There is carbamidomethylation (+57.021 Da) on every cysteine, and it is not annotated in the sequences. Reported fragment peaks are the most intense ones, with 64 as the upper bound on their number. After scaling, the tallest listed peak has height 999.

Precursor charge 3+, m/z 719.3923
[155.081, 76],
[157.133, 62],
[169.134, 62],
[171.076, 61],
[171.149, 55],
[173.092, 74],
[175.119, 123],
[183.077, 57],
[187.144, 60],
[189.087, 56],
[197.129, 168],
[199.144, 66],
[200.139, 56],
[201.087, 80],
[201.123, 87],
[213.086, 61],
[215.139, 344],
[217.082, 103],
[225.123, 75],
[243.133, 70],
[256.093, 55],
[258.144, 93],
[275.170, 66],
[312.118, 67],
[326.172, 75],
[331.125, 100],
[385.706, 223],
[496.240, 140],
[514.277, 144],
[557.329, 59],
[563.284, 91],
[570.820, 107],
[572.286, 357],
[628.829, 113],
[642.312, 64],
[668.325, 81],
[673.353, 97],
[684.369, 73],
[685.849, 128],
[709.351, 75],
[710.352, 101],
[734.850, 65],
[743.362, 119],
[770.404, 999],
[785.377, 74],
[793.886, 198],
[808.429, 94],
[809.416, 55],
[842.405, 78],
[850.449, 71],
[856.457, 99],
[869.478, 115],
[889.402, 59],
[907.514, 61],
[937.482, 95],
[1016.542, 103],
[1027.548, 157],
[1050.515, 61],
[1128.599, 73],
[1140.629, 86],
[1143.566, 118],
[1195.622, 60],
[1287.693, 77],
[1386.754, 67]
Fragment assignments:
275.170: y2
673.353: y6
770.404: y7
385.706: y7^2+
1016.542: y9
850.449: y16^2+
200.139: b2
869.478: b8
1027.548: b10
514.277: b10^2+
1140.629: b11
570.820: b11^2+
1287.693: b12
1386.754: b13
258.144: y2-NH3
496.240: int. PPSVD
Best match: KAEKPVTDSAIFVPPSVDQK
Conf.: good, 90%
Formula: C97H158N24O31 | Calculated monoisotopic mass: 2155.1525 Da | Explained intensity: 37% | Backbone bonds with an ion: 9 of 19 | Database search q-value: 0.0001 | From protein: Kinase, NEK (GL50803_0016824, A8BFX3) | Residues: 358-377 | Protein's organism: Giardia intestinalis

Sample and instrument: Origin (species): Giardia lamblia ATCC 50803. Recorded for this sample: material: trophozoite cells; medium: TYI-S-33; strain: WB-C6; genotype: parental, metronidazole sensitive. The proteins were cleaved with trypsin. MS2 spectra: HCD, acquired on Q Exactive Plus.